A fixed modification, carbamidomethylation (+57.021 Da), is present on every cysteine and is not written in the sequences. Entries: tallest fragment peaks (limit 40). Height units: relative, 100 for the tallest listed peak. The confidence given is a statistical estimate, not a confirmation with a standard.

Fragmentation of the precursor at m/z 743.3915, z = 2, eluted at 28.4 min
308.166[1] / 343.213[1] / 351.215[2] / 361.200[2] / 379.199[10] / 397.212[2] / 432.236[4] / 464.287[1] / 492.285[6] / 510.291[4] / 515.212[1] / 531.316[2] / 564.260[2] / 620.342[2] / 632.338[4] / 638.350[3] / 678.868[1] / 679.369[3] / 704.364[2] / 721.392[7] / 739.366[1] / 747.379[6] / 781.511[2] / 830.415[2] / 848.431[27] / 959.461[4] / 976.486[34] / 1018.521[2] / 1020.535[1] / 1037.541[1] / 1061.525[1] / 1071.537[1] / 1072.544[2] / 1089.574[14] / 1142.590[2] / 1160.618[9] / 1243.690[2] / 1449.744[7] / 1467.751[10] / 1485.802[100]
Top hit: EPVALQTDTVAWR
Conf.: 0.99
Theoretical neutral mass: 1484.7623 Da; Bond coverage: 8 of 12
Fragment matches: 308.17 is b3-H2O, 361.20 is y2, 379.20 is b4-H2O, 397.21 is b4, 432.24 is y3, 492.29 is b5-H2O, 510.29 is b5, 620.34 is b6-H2O, 638.35 is b6, 678.87 is y12^2+, 721.39 is b7-H2O, 747.38 is y6, 830.42 is y7-H2O, 848.43 is y7, 959.46 is y8-NH3, 976.49 is y8, 1071.54 is y9-H2O, 1072.54 is y9-NH3, 1089.57 is y9, 1142.59 is y10-H2O, 1160.62 is y10

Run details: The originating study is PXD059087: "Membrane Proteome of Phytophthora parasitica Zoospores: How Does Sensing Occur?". The origin of the sample is Phytophthora nicotianae. enzyme=trypsin. The instrument was timsTOF Pro.